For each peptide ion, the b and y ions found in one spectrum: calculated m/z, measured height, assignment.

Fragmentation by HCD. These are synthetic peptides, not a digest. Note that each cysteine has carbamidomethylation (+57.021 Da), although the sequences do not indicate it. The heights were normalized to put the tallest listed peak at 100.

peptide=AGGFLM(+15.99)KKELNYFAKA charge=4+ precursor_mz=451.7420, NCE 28
129.066	13	b2
186.087	2	b3
218.150	19	y2
218.631	2	y4^2
289.187	18	y3
300.163	4	y5^2
333.156	2	b4
357.184	1	y6^2
413.727	1	y7^2
436.255	23	y4
446.240	3	b5
453.576	1	y11^3
489.758	1	b9^2
491.271	7	y12^3
540.294	8	y13^3
542.295	2	y9^2
546.299	7	b10^2
559.301	33	y14^3
572.304	6	b15^3
578.308	100	y15^3
599.319	13	y5
603.321	7	b11^2
606.343	5	y10^2
679.860	7	y11^2
684.853	4	b12^2
713.362	5	y6
721.370	1	b7
736.403	9	y12^2
758.387	7	b13^2
809.937	2	y13^2
826.446	2	y7
955.488	2	y8

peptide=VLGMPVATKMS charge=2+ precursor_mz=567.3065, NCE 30
213.160	28	b2
237.090	3	y2
270.181	100	b3
365.185	12	y3
367.199	22	y7^2
401.222	4	b4
432.720	2	y8^2
466.233	11	y4
517.772	1	y10^2
537.270	13	y5
597.343	1	b6
636.339	4	y6
668.380	1	b7
733.391	65	y7
769.428	1	b8
864.432	2	y8
897.523	1	b9
921.453	22	y9
1028.563	1	b10
1034.537	3	y10

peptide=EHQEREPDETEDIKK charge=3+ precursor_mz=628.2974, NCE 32
147.113	47	y1
267.109	62	b2
275.208	25	y2
388.292	38	y3
395.167	9	b3
503.319	9	y4
511.220	6	b8^2
537.769	12	y9^2
575.742	8	b9^2
626.265	4	b10^2
632.361	5	y5
680.341	12	y11^2
690.787	5	b11^2
733.409	15	y6
744.862	38	y12^2
748.300	53	b12^2
804.842	7	b13^2
808.892	100	y13^2
862.452	13	y7
868.890	5	b14^2
977.479	4	y8
1021.433	5	b8
1074.531	7	y9
1495.593	8	b12

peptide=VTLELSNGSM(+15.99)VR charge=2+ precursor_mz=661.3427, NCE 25
175.119	100	y1
201.123	58	b2
274.187	18	y2
314.207	13	b3
443.250	61	b4
561.285	13	y10^2
565.276	47	y5
679.319	57	y6
766.351	93	y7
879.435	58	y8
1008.478	27	y9

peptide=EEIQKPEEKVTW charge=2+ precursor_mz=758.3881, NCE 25
205.097	19	y1
259.092	38	b2
306.145	88	y2
372.177	18	b3
405.213	7	y3
500.235	23	b4
508.774	3	y8^2
533.308	8	y4
556.285	9	b9^2
572.803	9	y9^2
605.819	51	b10^2
628.330	13	b5
629.346	40	y10^2
656.343	89	b11^2
662.351	9	y5
693.867	11	y11^2
725.383	3	b6
791.393	1	y6
854.425	8	b7
888.446	100	y7
983.468	8	b8
1016.541	28	y8
1111.563	17	b9
1144.600	11	y9
1210.631	48	b10
1257.684	4	y10
1311.679	4	b11

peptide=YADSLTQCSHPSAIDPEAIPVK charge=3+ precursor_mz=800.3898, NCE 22
147.113	6	y1
235.108	37	b2
343.234	15	y3
350.135	21	b3
437.167	13	b4
550.251	22	b5
618.845	8	y12^2
651.298	3	b6
687.375	4	y13^2
730.891	4	y14^2
753.451	17	y7
810.906	21	y15^2
823.859	7	b15^2
874.935	18	y16^2
925.459	100	y17^2
982.001	22	y18^2
1025.517	27	y19^2
1083.031	70	y20^2
1118.549	9	y21^2

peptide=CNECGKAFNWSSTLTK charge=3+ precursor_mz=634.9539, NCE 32
147.113	87	y1
248.160	28	y2
275.081	68	b2
404.123	22	b3
549.324	20	y5
636.356	100	y6
750.369	68	y13^2
814.891	25	y14^2
822.436	50	y7
936.479	29	y8
1154.584	26	y10

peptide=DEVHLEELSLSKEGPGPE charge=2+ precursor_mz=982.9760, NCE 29
245.077	16	b2
245.113	45	y2
302.135	12	y3
344.145	4	b3
399.187	54	y4
456.209	45	y5
481.204	100	b4
585.251	10	y6
594.288	63	b5
713.346	26	y7
723.331	44	b6
783.886	2	b14^2
800.378	53	y8
811.407	80	y15^2
832.412	2	b15^2
852.373	54	b7
860.941	19	y16^2
909.449	6	b17^2
913.463	24	y9
925.463	5	y17^2
965.457	47	b8
1000.495	53	y10
1052.490	15	b9
1113.579	27	y11
1165.573	5	b10
1242.621	22	y12
1252.606	7	b11
1371.664	26	y13
1380.701	3	b12
1484.748	9	y14
1509.743	3	b13
1566.765	2	b14

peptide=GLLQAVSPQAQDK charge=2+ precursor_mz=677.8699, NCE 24
147.113	9	y1
171.113	9	b2
262.140	5	y2
284.197	19	b3
412.255	18	b4
461.235	8	y4
483.293	26	b5
536.275	25	y10^2
582.361	30	b6
592.817	22	y11^2
669.393	14	b7
686.347	53	y6
773.379	100	y7
872.447	58	y8
943.484	59	y9
1071.543	21	y10

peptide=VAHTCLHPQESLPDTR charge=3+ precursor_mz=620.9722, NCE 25
171.113	4	b2
175.119	1	y1
276.167	100	y2
308.172	16	b3
409.219	3	b4
410.200	5	b7^2
473.235	1	y8^2
488.246	10	y4
521.762	64	y9^2
522.756	6	b9^2
569.250	1	b5
587.277	11	b10^2
590.291	4	y10^2
601.330	1	y5
630.793	10	b11^2
646.833	1	y11^2
682.334	5	b6
687.335	17	b12^2
688.362	9	y6
726.849	10	y12^2
777.372	53	y13^2
793.375	75	b14^2
817.405	11	y7
819.393	27	b7
845.902	24	y14^2
881.420	3	y15^2
945.464	3	y8
1042.516	12	y9